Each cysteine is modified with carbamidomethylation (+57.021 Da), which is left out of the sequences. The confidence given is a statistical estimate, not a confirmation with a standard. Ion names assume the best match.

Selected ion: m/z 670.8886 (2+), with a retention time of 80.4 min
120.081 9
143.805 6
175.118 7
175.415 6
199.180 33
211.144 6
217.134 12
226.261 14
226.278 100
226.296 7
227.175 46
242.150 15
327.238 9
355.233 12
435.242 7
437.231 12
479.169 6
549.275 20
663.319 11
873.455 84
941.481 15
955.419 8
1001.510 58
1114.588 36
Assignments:
175.118  y1
199.180  a2
211.144  int(PL)
227.175  b2
242.150  int(LGA)
355.233  int(LLGA)
437.231  y7++
549.275  y4
663.319  y5
873.455  y7
1001.510  y9
1114.588  y10
Ranked matches:
1. ILLGAPLNPYNR [very strong, 99%]
Elemental formula: C62H101N17O16; Calculated monoisotopic mass: 1339.7612 Da; Bond coverage: 6 of 11; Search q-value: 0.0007; Protein's organism: Chlamydomonas reinhardtii; Precursor neutral mass: 1339.763 Da; Order taken from the database: G4-A5, P6-L7, P9-N11

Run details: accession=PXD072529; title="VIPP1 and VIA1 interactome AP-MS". Species in the dataset: Synechocystis sp. PCC 6803 and Chlamydomonas reinhardtii. Sample conditions: extract: co-immunoprecipitation eluate, in-gel trypsin digest. Digestion enzyme: trypsin. Dissociation method: HCD.